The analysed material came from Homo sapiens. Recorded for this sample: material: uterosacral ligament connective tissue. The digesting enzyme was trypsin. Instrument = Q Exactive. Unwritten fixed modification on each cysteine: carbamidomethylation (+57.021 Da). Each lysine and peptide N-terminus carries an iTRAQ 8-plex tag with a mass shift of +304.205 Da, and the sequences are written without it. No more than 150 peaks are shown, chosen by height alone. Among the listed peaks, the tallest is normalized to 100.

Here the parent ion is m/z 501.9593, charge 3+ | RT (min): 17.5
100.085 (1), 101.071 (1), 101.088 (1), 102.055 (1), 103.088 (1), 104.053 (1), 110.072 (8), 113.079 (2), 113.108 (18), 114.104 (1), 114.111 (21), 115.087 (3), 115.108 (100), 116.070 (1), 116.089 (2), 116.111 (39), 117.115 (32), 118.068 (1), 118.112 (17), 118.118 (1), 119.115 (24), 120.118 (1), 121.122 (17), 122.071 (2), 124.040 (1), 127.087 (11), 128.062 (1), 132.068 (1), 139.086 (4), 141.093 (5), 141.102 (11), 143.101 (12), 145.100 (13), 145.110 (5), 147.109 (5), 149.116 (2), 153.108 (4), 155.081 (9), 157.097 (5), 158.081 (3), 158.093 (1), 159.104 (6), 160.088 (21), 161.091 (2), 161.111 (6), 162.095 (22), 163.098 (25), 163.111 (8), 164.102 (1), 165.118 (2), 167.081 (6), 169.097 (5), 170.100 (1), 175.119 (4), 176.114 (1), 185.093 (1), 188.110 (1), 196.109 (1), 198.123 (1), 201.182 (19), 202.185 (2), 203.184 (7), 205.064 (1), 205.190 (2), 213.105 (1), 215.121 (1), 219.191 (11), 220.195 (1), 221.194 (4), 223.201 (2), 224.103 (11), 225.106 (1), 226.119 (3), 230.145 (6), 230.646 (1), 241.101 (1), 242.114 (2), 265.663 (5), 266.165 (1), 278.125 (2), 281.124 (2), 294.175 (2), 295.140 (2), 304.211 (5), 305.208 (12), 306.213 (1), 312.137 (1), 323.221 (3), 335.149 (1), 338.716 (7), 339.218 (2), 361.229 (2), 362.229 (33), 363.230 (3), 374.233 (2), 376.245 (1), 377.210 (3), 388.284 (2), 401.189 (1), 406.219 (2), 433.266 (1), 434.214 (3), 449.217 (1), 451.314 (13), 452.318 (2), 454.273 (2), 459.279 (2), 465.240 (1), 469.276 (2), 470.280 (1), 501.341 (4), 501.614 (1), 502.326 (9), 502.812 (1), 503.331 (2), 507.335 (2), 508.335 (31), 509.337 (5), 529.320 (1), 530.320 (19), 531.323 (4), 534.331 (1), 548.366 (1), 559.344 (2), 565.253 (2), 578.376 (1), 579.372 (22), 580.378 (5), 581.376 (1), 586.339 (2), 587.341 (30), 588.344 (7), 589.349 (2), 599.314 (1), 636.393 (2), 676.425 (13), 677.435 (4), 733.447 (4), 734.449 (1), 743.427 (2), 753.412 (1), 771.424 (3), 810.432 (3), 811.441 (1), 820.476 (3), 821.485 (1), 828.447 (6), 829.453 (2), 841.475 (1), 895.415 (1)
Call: GPAGPSGPAGK
Chance of being right: 99%
Other candidates: none
Mods: only the fixed ones; Formula: C52[13C]14H110N18[15N]2O19; Backbone bonds with an ion: 10 of 10; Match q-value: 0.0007; Order taken from the database: none
Peak assignments: 113.108 (tag reporter), 114.104 (tag reporter), 114.111 (tag reporter), 115.108 (tag reporter), 116.111 (tag reporter), 117.115 (tag reporter), 118.112 (tag reporter), 118.118 (tag reporter), 119.115 (tag reporter), 120.118 (tag reporter), 121.122 (tag reporter), 226.119 (int(PAG)), 305.208 (whole tag), 306.213 (whole tag isotope), 338.716 (y4^2), 339.218 (y4^2 isotope), 362.229 (b1), 363.230 (b1 isotope), 451.314 (y1), 452.318 (y1 isotope), 459.279 (b2), 508.335 (y2), 509.337 (y2 isotope), 530.320 (b3), 531.323 (b3 isotope), 559.344 (a4), 579.372 (y3), 580.378 (y3 isotope), 581.376 (y3 2nd isotope), 587.341 (b4), 588.344 (b4 isotope), 589.349 (b4 2nd isotope), 676.425 (y4), 733.447 (y5), 734.449 (y5 isotope), 743.427 (a6), 753.412 (b6-18), 771.424 (b6), 810.432 (b7-18), 811.441 (b7-18 isotope), 820.476 (y6), 821.485 (y6 isotope), 828.447 (b7), 829.453 (b7 isotope)